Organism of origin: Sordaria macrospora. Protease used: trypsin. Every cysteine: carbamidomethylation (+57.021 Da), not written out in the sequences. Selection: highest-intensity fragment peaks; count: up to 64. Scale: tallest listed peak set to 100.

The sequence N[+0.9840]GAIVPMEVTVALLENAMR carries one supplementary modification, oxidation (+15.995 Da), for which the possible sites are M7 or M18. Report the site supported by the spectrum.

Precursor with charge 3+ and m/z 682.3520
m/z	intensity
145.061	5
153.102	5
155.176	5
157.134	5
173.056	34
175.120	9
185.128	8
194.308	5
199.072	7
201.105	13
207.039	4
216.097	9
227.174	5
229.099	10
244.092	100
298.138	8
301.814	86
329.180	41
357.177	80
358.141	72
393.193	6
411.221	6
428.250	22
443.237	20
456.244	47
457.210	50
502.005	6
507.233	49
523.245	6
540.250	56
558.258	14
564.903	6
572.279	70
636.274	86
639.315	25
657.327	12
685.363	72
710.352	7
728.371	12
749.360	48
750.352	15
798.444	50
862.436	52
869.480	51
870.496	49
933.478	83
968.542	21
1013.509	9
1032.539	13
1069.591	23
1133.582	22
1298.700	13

The modification sits at M18, so the peptide is N[+0.9840]GAIVPMEVTVALLENAM[+15.9949]R. Modification at M18 explains y5 at 636.274, y7 at 862.436 and y8 at 933.478; modification at M7 does not.

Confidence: 0.98
Matched peaks: 175.12 (y1), 393.19 (y3), 507.23 (y4), 636.27 (y5), 749.36 (y6), 862.44 (y7), 933.48 (y8), 1032.54 (y9), 1133.58 (y10), 173.06 (b2), 244.09 (b3), 357.18 (b4), 456.24 (b5), 1013.51 (b10), 443.24 (y4-CH4SO), 572.28 (y5-CH4SO), 685.36 (y6-CH4SO), 798.44 (y7-CH4SO), 869.48 (y8-CH4SO), 1069.59 (y10-CH4SO), 145.06 (a2), 216.10 (a3), 329.18 (a4), 428.25 (a5), 157.13 (internal-AI-CO), 185.13 (internal-AI), 201.11 (internal-PM-CO), 227.17 (internal-LL), 229.10 (internal-PM), 358.14 (internal-PME), 457.21 (internal-VPME), 558.26 (internal-PMEVT), 657.33 (internal-PMEVTV)